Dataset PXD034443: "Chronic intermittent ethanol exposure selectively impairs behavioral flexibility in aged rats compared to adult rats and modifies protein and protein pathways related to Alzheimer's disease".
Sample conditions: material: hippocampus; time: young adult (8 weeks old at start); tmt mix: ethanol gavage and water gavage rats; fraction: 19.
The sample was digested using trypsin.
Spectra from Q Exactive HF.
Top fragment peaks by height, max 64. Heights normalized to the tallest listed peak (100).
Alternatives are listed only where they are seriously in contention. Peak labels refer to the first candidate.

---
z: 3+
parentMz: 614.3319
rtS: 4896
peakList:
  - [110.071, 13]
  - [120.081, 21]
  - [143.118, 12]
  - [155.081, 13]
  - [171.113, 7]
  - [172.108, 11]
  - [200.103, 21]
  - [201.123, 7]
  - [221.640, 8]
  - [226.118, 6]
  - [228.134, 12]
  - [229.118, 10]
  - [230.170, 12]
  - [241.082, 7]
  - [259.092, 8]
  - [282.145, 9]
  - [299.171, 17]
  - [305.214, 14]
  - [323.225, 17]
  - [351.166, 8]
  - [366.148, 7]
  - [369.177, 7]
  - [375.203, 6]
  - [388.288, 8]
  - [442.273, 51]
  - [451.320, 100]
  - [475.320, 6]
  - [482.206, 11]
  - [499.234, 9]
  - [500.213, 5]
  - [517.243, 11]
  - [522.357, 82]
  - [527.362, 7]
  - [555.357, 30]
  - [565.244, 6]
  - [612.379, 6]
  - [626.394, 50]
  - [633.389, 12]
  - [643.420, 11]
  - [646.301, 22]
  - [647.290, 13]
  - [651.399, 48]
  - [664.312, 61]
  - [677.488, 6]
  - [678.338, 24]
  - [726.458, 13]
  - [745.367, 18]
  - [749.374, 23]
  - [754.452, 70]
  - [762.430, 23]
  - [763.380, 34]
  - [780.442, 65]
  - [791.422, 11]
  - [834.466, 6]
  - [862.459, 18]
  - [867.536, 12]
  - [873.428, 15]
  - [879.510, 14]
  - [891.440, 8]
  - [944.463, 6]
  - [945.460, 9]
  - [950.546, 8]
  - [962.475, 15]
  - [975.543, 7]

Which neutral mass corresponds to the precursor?
Subtract 1.00728 from the m/z and multiply the result by 3: 1839.974 Da.

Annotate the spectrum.
451.320 [y1 +K[TMTpro]]; 522.357 [y2 +A]; 651.399 [y3 +E]; 780.442 [y4 +E]; 879.510 [y5 +V]; 950.546 [y6 +A]; 200.103 [b2 +QA]; 299.171 [b3 +V]; 517.243 [b5 +SM]; 664.312 [b6 +F]; 763.380 [b7 +V]; 891.440 [b8 +Q]; 962.475 [b9 +A]; 633.389 [y3-H2O]; 762.430 [y4-H2O]; 282.145 [b3-NH3]; 369.177 [b4-NH3]; 499.234 [b5-H2O]; 500.213 [b5-NH3]; 646.301 [b6-H2O]; 647.290 [b6-NH3]; 745.367 [b7-H2O]; 873.428 [b8-H2O]; 944.463 [b9-H2O]; 172.108 [a2]; 143.118 [int(AV-CO)]; 171.113 [int(AV)]; 201.123 [int(VE-CO)]; 228.134 [int(VQ)]; 229.118 [int(VE)]; 241.082 [int(EE-H2O)]; 259.092 [int(EE)]; 366.148 [int(SMF)]; 375.203 [int(FVQ)]; 120.081 [imm(F)]; 305.214 [tag ion]

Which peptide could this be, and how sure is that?
#1 QAVSMFVQAVEEAK[TMTpro]	99%

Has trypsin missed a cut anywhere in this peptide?
None present.

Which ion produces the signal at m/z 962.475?
What appears at m/z 962.475 is b9, namely the first 9 residues (QAVSMFVQA), charge 1+.

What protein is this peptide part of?
Alpha-aminoadipic semialdehyde dehydrogenase (Aldh7a1, Q64057), residues 376 to 389.